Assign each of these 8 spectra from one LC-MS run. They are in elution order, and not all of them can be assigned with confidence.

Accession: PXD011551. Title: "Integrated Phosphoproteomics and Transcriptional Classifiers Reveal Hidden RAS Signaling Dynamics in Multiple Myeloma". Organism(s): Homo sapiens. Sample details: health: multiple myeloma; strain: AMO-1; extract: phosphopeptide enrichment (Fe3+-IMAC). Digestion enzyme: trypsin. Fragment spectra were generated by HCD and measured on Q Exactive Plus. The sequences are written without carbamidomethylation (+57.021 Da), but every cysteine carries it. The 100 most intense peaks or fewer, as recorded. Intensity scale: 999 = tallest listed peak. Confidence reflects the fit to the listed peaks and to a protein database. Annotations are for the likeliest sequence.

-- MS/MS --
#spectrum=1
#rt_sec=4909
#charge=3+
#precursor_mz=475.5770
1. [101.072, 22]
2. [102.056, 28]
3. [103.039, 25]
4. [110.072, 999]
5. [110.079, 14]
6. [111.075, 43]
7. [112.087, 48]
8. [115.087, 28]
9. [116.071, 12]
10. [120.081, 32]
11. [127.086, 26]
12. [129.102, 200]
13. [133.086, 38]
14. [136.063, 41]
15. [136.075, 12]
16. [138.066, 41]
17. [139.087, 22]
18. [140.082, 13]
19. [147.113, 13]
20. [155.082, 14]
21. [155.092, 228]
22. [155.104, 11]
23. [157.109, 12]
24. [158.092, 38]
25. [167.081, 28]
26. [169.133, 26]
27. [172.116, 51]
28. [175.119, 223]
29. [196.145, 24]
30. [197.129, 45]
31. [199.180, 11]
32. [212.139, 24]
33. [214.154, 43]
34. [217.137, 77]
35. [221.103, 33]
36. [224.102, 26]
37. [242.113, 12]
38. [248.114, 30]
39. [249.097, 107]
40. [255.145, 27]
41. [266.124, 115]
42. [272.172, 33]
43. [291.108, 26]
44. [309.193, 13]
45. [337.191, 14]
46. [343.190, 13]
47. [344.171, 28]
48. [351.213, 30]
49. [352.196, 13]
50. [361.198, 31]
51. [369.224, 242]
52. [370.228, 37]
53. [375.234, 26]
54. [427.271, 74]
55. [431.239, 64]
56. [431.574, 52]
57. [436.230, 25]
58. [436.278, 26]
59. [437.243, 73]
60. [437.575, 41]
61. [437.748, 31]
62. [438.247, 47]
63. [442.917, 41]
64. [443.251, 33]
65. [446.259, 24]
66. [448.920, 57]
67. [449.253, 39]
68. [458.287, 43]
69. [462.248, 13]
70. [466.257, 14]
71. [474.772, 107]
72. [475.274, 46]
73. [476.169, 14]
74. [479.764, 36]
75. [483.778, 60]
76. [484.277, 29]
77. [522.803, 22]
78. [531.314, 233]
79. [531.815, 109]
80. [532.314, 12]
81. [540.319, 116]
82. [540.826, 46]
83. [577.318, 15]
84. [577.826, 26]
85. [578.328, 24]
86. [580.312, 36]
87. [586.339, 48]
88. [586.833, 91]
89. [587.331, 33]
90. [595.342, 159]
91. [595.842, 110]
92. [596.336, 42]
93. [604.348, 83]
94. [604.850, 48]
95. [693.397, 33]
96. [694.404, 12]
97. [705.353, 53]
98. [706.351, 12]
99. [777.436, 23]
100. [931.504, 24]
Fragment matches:
- 175.119: y1
- 272.172: y2
- 369.224: y3
- 266.124: b2
- 436.230: b4
- 157.109: y1-H2O
- 158.092: y1-NH3
- 255.145: y2-NH3
- 352.196: y3-NH3
- 438.247: y4-H2O
- 446.259: y8-H3PO4++
- 531.314: y10-H3PO4++
- 595.342: y11-H3PO4++
- 248.114: b2-H2O
- 249.097: b2-NH3
- 361.198: b3-H2O
- 479.764: b9-H3PO4++
- 351.213: a3
- 442.917: p-H3PO4+++
- 127.086: internal GP-CO
- 155.082: internal GP
- 101.072: imm. Q
- 110.072: imm. H
- 112.087: imm. R-NH3
- 111.075: imm. H M+1
- 370.228: y3 M+1
- 443.251: p-H3PO4+++ M+1
- 531.815: y10-H3PO4++ M+1
- 532.314: y10-H3PO4++ M+2
- 595.842: y11-H3PO4++ M+1
Proposed peptide: HQLGPS[Phospho]LRSPPR
Chance of being right: 55%
Lower-ranked matches: HQLGPSLRS[Phospho]PPR (prob. 45%)
Same sequence; the site is what is uncertain.
Precursor neutral mass: 1423.709 Da

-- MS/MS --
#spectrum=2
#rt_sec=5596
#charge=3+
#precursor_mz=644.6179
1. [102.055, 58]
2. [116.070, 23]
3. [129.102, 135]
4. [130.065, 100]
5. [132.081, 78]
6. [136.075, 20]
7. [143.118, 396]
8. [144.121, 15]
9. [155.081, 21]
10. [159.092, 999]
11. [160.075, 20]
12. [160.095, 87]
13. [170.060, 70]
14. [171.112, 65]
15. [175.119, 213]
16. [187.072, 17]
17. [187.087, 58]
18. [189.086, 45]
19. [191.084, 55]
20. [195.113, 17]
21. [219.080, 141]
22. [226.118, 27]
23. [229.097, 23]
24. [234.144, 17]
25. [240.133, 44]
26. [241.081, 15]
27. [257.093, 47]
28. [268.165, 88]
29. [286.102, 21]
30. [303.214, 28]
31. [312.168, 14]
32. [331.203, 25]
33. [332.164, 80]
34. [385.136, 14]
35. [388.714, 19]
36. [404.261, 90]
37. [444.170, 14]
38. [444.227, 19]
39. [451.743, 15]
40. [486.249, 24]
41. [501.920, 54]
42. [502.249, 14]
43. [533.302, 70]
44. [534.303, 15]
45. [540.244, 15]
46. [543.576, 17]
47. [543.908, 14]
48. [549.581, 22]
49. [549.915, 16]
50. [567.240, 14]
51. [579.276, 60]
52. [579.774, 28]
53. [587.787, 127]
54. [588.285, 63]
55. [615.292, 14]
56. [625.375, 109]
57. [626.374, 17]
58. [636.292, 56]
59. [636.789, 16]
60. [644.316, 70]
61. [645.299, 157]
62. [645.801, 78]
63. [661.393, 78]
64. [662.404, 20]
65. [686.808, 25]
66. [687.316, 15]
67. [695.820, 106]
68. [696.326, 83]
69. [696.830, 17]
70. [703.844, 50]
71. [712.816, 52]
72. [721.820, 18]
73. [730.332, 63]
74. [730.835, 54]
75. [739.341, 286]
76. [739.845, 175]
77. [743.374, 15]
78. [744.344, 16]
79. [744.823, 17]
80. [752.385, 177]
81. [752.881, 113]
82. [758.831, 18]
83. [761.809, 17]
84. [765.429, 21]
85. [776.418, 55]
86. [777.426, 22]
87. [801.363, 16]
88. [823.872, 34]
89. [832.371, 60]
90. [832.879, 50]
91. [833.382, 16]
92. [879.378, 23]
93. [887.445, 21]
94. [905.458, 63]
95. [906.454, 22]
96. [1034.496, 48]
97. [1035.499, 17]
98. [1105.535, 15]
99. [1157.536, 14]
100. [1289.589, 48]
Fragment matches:
- 175.119: y1
- 303.214: y2
- 404.261: y3
- 533.302: y4
- 661.393: y5
- 331.203: y5++
- 776.418: y6
- 388.714: y6++
- 905.458: y7
- 1034.496: y8
- 1105.535: y9
- 744.823: y12++
- 171.112: b2
- 444.227: b4
- 879.378: b15++
- 887.445: y7-H2O
- 587.787: y10-H3PO4++
- 1289.589: y11-H3PO4
- 695.820: y12-H3PO4++
- 739.341: y13-H3PO4++
- 832.371: y14-H3PO4++
- 143.118: a2
- 189.086: internal ST
- 102.055: imm. E
- 159.092: imm. W
- 144.121: a2 M+1
- 160.095: imm. W M+1
- 534.303: y4 M+1
- 588.285: y10-H3PO4++ M+1
- 696.326: y12-H3PO4++ M+1
- 696.830: y12-H3PO4++ M+2
- 739.845: y13-H3PO4++ M+1
- 777.426: y6 M+1
- 832.879: y14-H3PO4++ M+1
- 833.382: y14-H3PO4++ M+2
- 906.454: y7 M+1
- 1035.499: y8 M+1
Proposed peptide: GLWSTDS[Phospho]AEEDKETKR
Chance of being right: 85%
Lower-ranked matches: GLWST[Phospho]DSAEEDKETKR (prob. 15%)
Same sequence; the site is what is uncertain.
Modifications: phosphorylation on S7
Intensity explained: 57%
Precursor neutral mass: 1930.832 Da

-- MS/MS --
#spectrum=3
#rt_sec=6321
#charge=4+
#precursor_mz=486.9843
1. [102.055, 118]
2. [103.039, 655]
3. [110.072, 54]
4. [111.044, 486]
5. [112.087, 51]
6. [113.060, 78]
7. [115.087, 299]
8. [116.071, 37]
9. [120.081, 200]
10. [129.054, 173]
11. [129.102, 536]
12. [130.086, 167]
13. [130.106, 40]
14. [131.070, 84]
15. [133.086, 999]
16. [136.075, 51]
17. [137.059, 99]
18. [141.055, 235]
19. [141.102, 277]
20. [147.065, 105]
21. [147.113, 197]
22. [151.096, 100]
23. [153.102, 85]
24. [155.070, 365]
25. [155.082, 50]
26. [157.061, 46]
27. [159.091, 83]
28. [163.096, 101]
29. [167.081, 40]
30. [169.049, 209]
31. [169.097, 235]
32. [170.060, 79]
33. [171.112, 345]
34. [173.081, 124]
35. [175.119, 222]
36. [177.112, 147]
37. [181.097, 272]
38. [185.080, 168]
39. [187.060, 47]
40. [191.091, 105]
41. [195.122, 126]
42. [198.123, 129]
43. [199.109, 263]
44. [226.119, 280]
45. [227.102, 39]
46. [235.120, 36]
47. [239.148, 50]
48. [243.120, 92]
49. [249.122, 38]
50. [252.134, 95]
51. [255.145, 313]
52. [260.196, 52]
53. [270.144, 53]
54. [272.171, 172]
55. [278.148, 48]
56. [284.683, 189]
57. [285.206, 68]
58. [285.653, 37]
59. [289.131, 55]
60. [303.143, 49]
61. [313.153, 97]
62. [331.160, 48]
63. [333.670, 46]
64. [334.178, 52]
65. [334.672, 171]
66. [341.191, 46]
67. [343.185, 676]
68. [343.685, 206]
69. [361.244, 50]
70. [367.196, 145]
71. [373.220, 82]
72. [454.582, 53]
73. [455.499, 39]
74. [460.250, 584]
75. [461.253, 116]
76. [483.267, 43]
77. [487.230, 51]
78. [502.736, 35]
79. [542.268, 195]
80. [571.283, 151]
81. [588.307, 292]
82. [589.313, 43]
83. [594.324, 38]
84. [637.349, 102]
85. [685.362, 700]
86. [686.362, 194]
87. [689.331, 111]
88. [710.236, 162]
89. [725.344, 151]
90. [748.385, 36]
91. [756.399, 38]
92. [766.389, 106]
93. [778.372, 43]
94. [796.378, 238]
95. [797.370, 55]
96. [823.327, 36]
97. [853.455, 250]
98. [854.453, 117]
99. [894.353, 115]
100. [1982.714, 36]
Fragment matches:
- 175.119: y1
- 272.171: y2
- 373.220: y3
- 460.250: y4
- 588.307: y5
- 685.362: y6
- 343.185: y6++
- 756.399: y7
- 853.455: y8
- 331.160: b3
- 710.236: b6
- 823.327: b7
- 894.353: b8
- 255.145: y2-NH3
- 571.283: y5-NH3
- 285.653: y5-H2O++
- 334.178: y6-H2O++
- 334.672: y6-NH3++
- 313.153: b3-H2O
- 249.122: b5-H3PO4++
- 725.344: b7-H3PO4
- 796.378: b8-H3PO4
- 252.134: internal APT-H2O
- 270.144: internal APT
- 367.196: internal APTP
- 112.087: imm. R-NH3
- 343.685: y6++ M+1
- 461.253: y4 M+1
- 589.313: y5 M+1
- 686.362: y6 M+1
- 854.453: y8 M+1
Proposed peptide: SDKS[Phospho]PDLAPTPAPQSTPR
Chance of being right: 95%
Lower-ranked matches: S[Phospho]DKSPDLAPTPAPQSTPR (prob. 5%)
Same sequence; the site is what is uncertain.
Modifications: phosphorylation on S4
Intensity explained: 36%
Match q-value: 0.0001
Precursor neutral mass: 1943.908 Da

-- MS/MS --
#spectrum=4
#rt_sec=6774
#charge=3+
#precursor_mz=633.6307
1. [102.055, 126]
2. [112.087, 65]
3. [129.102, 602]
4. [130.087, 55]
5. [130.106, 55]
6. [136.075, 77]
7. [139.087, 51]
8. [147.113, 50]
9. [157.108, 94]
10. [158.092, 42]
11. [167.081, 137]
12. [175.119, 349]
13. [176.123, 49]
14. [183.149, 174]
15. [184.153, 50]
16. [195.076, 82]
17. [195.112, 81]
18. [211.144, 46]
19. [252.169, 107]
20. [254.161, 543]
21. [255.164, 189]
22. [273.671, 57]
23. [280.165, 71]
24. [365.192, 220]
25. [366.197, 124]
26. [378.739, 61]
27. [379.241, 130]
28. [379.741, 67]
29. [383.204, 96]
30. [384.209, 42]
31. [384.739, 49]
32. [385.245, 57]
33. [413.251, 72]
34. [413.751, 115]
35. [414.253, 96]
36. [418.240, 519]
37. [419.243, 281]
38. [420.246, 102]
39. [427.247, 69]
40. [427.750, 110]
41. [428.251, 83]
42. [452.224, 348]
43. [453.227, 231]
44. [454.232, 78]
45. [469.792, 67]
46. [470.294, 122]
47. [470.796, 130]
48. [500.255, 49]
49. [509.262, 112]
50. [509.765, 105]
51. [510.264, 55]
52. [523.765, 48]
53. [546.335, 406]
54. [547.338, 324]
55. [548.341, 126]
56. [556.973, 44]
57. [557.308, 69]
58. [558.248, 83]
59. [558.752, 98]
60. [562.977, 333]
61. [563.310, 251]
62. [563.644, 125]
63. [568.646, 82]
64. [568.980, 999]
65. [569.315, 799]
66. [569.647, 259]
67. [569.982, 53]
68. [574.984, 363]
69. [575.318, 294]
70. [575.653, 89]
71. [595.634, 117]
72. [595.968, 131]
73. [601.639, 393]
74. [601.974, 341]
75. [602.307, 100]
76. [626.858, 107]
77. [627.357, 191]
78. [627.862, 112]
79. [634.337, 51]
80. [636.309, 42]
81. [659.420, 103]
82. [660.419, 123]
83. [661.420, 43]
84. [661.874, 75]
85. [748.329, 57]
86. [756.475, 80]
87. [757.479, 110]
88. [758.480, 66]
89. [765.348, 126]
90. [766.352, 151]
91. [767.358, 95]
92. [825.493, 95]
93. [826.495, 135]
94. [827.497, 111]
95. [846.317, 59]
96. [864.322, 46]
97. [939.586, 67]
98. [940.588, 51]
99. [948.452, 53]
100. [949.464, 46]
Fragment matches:
- 175.119: y1
- 418.240: y4
- 546.335: y5
- 273.671: y5++
- 659.420: y6
- 756.475: y7
- 378.739: y7++
- 254.161: b2
- 383.204: b3
- 157.108: y1-H2O
- 158.092: y1-NH3
- 825.493: y8-H3PO4
- 413.251: y8-H3PO4++
- 469.792: y9-H3PO4++
- 365.192: b3-H2O
- 452.224: b4-H3PO4
- 636.309: b6-H3PO4
- 765.348: b7-H3PO4
- 102.055: imm. E
- 112.087: imm. R-NH3
- 176.123: y1 M+1
- 255.164: b2 M+1
- 384.209: b3 M+1
- 419.243: y4 M+1
- 420.246: y4 M+2
Proposed peptide: RPES[Phospho]PSEIS[Phospho]PIKGSVR
Chance of being right: 90%
Lower-ranked matches: RPESPS[Phospho]EIS[Phospho]PIKGSVR (prob. 5%)
Same sequence; the site is what is uncertain.
Modifications: phosphorylation on S4 and phosphorylation on S9
Intensity explained: 28%
Precursor neutral mass: 1897.870 Da

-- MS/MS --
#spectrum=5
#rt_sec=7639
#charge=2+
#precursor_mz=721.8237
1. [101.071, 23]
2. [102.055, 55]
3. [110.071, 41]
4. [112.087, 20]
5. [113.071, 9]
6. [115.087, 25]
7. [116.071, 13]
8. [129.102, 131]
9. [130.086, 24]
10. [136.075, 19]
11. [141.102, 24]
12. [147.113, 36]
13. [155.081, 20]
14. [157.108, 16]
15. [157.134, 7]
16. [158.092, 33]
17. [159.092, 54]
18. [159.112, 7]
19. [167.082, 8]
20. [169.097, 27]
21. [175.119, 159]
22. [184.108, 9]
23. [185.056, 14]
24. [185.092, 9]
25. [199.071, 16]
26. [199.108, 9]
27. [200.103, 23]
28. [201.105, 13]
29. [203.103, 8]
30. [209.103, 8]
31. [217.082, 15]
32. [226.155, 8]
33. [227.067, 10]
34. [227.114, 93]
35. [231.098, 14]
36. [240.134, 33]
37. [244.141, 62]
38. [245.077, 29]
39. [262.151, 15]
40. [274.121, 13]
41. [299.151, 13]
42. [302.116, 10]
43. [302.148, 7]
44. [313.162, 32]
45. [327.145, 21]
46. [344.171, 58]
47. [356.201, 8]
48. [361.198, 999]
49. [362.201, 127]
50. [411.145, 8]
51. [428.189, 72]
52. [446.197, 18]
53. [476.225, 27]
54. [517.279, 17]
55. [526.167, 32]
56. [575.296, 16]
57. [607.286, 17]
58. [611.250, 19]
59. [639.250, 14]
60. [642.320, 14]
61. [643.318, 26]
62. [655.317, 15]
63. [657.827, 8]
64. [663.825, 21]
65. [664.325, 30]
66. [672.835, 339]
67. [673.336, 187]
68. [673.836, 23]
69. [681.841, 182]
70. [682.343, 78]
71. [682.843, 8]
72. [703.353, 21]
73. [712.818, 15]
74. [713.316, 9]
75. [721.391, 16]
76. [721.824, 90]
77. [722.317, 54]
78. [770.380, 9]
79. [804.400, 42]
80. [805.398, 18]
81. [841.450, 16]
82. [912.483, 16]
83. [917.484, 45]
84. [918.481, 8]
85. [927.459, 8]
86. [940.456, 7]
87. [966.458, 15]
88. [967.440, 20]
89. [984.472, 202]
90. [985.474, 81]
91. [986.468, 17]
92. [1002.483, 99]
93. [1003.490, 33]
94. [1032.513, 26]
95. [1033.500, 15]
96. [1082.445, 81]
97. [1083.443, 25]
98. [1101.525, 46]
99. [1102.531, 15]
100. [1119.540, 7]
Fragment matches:
- 175.119: y1
- 361.198: y2
- 476.225: y3
- 575.296: y4
- 703.353: y5
- 804.400: y6
- 917.484: y7
- 1032.513: y8
- 244.141: b2
- 526.167: b4
- 639.250: b5
- 1082.445: b9
- 157.108: y1-H2O
- 158.092: y1-NH3
- 344.171: y2-NH3
- 1101.525: y9-H3PO4
- 227.114: b2-NH3
- 313.162: b3-H3PO4
- 428.189: b4-H3PO4
- 642.320: b6-H3PO4
- 770.380: b7-H3PO4
- 984.472: b9-H3PO4
- 672.835: p-H3PO4++
- 712.818: p-H2O++
- 721.824: p++
- 274.121: internal DW-CO
- 302.116: internal DW
- 101.071: imm. Q
- 112.087: imm. R-NH3
- 159.092: imm. W
- 362.201: y2 M+1
- 673.336: p-H3PO4++ M+1
- 673.836: p-H3PO4++ M+2
- 713.316: p-H2O++ M+1
- 805.398: y6 M+1
- 918.481: y7 M+1
- 985.474: b9-H3PO4 M+1
- 1083.443: b9 M+1
- 1102.531: y9-H3PO4 M+1
Proposed peptide: SRS[Phospho]DITQVDWR
Chance of being right: 99%
Modifications: phosphorylation on S3
Intensity explained: 68%
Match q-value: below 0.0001
Precursor neutral mass: 1441.633 Da

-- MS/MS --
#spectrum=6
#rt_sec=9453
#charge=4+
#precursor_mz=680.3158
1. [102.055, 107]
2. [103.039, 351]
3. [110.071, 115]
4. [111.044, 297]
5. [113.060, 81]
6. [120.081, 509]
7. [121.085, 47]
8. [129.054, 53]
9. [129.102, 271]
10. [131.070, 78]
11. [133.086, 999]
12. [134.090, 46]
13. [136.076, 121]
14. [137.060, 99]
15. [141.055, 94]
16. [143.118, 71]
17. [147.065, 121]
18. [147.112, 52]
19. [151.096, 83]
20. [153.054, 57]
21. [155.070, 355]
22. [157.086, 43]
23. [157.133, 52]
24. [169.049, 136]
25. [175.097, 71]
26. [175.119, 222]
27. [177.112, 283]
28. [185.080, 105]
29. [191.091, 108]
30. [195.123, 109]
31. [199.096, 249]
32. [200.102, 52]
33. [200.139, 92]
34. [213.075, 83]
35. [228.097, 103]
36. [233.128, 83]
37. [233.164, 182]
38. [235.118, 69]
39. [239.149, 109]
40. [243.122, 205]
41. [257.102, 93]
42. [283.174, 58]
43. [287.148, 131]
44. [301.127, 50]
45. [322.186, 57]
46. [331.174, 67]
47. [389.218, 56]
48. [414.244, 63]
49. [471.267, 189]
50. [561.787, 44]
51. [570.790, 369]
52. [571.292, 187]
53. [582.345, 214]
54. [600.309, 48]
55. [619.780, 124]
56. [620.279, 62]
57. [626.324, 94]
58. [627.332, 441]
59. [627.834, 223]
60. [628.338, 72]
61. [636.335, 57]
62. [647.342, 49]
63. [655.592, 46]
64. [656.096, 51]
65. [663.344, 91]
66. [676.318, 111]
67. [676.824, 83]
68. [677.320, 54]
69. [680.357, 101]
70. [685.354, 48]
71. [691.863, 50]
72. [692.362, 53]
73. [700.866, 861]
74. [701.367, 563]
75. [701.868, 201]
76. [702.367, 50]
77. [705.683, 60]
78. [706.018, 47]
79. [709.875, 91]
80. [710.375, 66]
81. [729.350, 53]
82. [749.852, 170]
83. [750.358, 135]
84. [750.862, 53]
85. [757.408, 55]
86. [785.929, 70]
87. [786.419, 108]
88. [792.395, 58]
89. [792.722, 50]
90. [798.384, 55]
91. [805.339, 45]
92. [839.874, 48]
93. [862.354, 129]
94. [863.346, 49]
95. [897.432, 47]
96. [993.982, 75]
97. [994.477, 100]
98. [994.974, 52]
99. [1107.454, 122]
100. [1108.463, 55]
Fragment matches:
- 175.119: y1
- 414.244: y4
- 471.267: y5
- 600.309: y6
- 729.350: y7
- 619.780: y11++
- 676.318: y12++
- 749.852: y13++
- 1107.454: b11
- 897.432: y9-H3PO4
- 570.790: y11-H3PO4++
- 627.332: y12-H3PO4++
- 700.866: y13-H3PO4++
- 757.408: y14-H3PO4++
- 993.982: y19-H3PO4++
- 228.097: b3-H2O
- 389.218: internal PYK
- 102.055: imm. E
- 120.081: imm. F
- 136.076: imm. Y
- 121.085: imm. F M+1
- 571.292: y11-H3PO4++ M+1
- 620.279: y11++ M+1
- 627.834: y12-H3PO4++ M+1
- 628.338: y12-H3PO4++ M+2
- 676.824: y12++ M+1
- 677.320: y12++ M+2
- 701.367: y13-H3PO4++ M+1
- 701.868: y13-H3PO4++ M+2
- 702.367: y13-H3PO4++ M+3
- 750.358: y13++ M+1
- 750.862: y13++ M+2
- 994.477: y19-H3PO4++ M+1
- 994.974: y19-H3PO4++ M+2
- 1108.463: b11 M+1
Proposed peptide: GSTPYKGDDEGIFISRVS[Phospho]EEGPAAR
Chance of being right: 95%
Modifications: phosphorylation on S18
Intensity explained: 44%
Precursor neutral mass: 2717.234 Da

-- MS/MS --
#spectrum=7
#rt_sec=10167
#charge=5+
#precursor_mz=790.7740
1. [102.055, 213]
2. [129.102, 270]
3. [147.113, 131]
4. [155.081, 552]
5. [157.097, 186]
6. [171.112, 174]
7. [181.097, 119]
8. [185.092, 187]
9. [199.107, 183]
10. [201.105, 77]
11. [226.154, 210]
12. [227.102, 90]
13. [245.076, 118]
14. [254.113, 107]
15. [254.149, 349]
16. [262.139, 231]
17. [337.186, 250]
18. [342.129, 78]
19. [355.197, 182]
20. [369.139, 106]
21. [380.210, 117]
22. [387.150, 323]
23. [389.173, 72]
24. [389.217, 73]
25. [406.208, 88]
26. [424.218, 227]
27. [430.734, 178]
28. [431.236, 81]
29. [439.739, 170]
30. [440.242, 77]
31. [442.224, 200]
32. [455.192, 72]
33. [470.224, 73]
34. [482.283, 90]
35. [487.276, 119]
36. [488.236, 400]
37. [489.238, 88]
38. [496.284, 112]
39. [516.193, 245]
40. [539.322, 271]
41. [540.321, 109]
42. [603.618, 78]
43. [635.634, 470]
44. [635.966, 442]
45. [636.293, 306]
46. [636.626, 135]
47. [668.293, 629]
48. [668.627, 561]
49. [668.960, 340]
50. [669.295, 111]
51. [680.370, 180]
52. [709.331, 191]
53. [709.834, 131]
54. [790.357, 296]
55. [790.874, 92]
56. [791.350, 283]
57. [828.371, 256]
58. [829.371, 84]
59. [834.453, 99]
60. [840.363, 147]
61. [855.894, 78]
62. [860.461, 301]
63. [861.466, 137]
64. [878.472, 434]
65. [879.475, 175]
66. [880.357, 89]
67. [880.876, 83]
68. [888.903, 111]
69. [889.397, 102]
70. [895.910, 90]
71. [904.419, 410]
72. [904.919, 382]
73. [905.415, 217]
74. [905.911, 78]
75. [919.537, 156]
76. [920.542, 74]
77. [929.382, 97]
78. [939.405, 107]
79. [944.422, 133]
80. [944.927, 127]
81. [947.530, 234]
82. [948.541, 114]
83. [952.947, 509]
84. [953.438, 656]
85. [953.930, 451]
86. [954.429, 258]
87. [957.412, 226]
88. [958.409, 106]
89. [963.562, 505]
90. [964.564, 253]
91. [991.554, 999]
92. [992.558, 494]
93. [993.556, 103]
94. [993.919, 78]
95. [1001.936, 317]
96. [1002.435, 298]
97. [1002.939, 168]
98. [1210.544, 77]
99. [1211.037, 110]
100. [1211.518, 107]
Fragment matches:
- 147.113: y1
- 262.139: y2
- 488.236: y4
- 1001.936: y17++
- 668.293: y17+++
- 199.107: b2
- 680.370: b6
- 389.217: b7++
- 878.472: b8
- 439.739: b8++
- 991.554: b9
- 496.284: b9++
- 129.102: y1-H2O
- 470.224: y4-H2O
- 855.894: y15-H3PO4++
- 904.419: y16-H3PO4++
- 952.947: y17-H3PO4++
- 1210.544: y22-H3PO4++
- 181.097: b2-H2O
- 380.210: b7-H2O++
- 860.461: b8-H2O
- 430.734: b8-H2O++
- 487.276: b9-H2O++
- 171.112: a2
- 963.562: a9
- 155.081: internal PG
- 157.097: internal GV
- 185.092: internal SP
- 227.102: internal EP
- 245.076: internal DE
- 254.149: internal PGV
- 342.129: internal DEP
- 355.197: internal PGVT
- 387.150: internal PSSD
- 455.192: internal EPPM
- 516.193: internal PSSDE
- 102.055: imm. E
- 431.236: b8-H2O++ M+1
- 440.242: b8++ M+1
- 489.238: y4 M+1
- 668.627: y17+++ M+1
- 668.960: y17+++ M+2
- 669.295: y17+++ M+3
- 861.466: b8-H2O M+1
- 879.475: b8 M+1
- 904.919: y16-H3PO4++ M+1
- 905.415: y16-H3PO4++ M+2
- 905.911: y16-H3PO4++ M+3
- 964.564: a9 M+1
- 992.558: b9 M+1
- 993.556: b9 M+2
- 1002.435: y17++ M+1
- 1002.939: y17++ M+2
- 1211.037: y22-H3PO4++ M+1
Proposed peptide: TPPRDLPTIPGVTSPSSDEPPMEASQSHLRNS[Phospho]PEDK
Chance of being right: 75%
Lower-ranked matches: TPPRDLPTIPGVTSPSSDEPPMEAS[Phospho]QSHLRNSPEDK (prob. 5%); TPPRDLPTIPGVTSPSSDEPPMEASQS[Phospho]HLRNSPEDK (prob. 5%)
Same sequence; the site is what is uncertain.
Precursor neutral mass: 3948.834 Da

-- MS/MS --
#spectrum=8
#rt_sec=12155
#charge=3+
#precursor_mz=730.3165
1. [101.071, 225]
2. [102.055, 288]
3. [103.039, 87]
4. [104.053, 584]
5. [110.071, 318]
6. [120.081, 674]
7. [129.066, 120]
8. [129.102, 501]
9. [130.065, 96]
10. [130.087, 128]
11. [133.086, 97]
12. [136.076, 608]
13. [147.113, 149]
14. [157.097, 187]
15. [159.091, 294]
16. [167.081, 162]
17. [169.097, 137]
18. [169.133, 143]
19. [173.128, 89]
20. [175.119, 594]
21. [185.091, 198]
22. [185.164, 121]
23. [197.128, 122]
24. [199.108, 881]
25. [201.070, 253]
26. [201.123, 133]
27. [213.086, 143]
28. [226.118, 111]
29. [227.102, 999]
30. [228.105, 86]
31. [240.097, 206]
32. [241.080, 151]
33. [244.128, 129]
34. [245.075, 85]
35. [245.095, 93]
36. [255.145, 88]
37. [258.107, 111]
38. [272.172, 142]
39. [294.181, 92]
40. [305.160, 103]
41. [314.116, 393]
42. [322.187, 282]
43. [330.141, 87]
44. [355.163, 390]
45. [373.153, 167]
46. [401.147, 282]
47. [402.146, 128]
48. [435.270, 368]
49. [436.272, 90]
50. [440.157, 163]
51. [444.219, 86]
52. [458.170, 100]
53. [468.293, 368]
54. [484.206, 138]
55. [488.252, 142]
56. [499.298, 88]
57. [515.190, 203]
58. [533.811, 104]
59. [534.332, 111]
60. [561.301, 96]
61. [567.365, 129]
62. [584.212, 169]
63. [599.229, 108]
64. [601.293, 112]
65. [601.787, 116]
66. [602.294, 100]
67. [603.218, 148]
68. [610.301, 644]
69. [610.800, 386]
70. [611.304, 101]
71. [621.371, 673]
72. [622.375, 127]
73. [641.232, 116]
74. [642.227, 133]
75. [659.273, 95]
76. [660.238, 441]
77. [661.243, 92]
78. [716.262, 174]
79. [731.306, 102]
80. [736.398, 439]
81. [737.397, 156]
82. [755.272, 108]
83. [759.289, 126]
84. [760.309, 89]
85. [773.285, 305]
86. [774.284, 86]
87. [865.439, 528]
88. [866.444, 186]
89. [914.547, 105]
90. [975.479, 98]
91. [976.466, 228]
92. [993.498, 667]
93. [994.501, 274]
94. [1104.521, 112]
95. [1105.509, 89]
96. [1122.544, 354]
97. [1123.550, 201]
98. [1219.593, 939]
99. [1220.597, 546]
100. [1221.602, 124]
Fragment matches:
- 175.119: y1
- 322.187: y2
- 435.270: y3
- 621.371: y5
- 736.398: y6
- 865.439: y7
- 993.498: y8
- 1122.544: y9
- 1219.593: y10
- 610.301: y10++
- 245.095: b2
- 305.160: y2-NH3
- 975.479: y8-H2O
- 976.466: y8-NH3
- 488.252: y8-H2O++
- 1104.521: y9-H2O
- 1105.509: y9-NH3
- 601.293: y10-H2O++
- 601.787: y10-NH3++
- 314.116: b3-H3PO4
- 401.147: b4-H3PO4
- 458.170: b5-H3PO4
- 515.190: b6-H3PO4
- 716.262: b9-H3PO4
- 773.285: b10-H3PO4
- 129.102: internal GV-CO
- 157.097: internal GV
- 169.133: internal VP-CO
- 197.128: internal VP
- 199.108: internal PE-CO
- 227.102: internal PE
- 240.097: internal EQ-H2O
- 245.075: internal ED
- 258.107: internal EQ
- 355.163: internal PEQ
- 484.206: internal PEQE
- 599.229: internal PEQED
- 101.071: imm. Q
- 102.055: imm. E
- 104.053: imm. M
- 120.081: imm. F
- 228.105: internal PE M+1
- 402.146: b4-H3PO4 M+1
- 436.272: y3 M+1
- 602.294: y10-NH3++ M+1
- 610.800: y10++ M+1
- 611.304: y10++ M+2
- 622.375: y5 M+1
- 737.397: y6 M+1
- 774.284: b10-H3PO4 M+1
- 866.444: y7 M+1
- 994.501: y8 M+1
- 1123.550: y9 M+1
- 1220.597: y10 M+1
- 1221.602: y10 M+2
Proposed peptide: [Acetyl]-AMS[Phospho]SGGSGGGVPEQEDSVLFR
Chance of being right: 80%
Lower-ranked matches: [Acetyl]-AMSS[Phospho]GGSGGGVPEQEDSVLFR (prob. 15%)
Same sequence; the site is what is uncertain.
Precursor neutral mass: 2187.928 Da